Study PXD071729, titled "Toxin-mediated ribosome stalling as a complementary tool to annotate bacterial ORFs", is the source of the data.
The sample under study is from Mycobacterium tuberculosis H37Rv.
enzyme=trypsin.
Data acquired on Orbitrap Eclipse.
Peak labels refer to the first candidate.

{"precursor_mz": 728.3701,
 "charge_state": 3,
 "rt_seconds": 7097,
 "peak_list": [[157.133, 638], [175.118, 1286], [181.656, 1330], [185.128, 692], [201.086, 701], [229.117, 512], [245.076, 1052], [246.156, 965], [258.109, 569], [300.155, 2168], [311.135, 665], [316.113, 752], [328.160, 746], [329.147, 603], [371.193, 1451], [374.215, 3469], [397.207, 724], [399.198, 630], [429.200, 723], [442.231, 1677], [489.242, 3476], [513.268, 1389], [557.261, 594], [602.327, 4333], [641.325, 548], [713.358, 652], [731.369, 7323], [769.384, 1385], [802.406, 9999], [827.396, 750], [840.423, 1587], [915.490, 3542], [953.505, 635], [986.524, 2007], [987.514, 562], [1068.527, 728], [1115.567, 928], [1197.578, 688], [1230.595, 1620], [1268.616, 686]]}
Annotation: 175.118: y1 +R | 246.156: y2 +A | 374.215: y3 +Q | 489.242: y4 +D | 602.327: y5 +I | 731.369: y6 +E | 802.406: y7 +A | 915.490: y8 +L | 986.524: y9 +A | 1115.567: y10 +E | 1230.595: y11 +D | 300.155: b3 +ADL | 371.193: b4 +A | 442.231: b5 +A | 513.268: b6 +A | 641.325: b7 +Q | 769.384: b8 +Q | 840.423: b9 +A | 953.505: b10 +L | 1068.527: b11 +D | 1197.578: b12 +E | 1268.616: b13 +A | 713.358: y6-18 | 157.133: LA-28 internal | 185.128: LA internal | 201.086: EA internal | 229.117: DL internal | 245.076: DE internal | 316.113: DEA internal | 328.160: AQQ internal | 399.198: AAQQ internal | 429.200: ALDE internal
Best candidate: ADLAAAQQALDEALAEIDQAR
Confidence: confident, 99%
Modified residues: none; Molecular formula: C91H151N27O35; Precursor mass error: +0.9 ppm; Backbone bonds with an ion: 18 of 20; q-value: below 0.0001; Precursor neutral mass: 2182.088 Da; Residues whose order the peaks leave open: A1-L3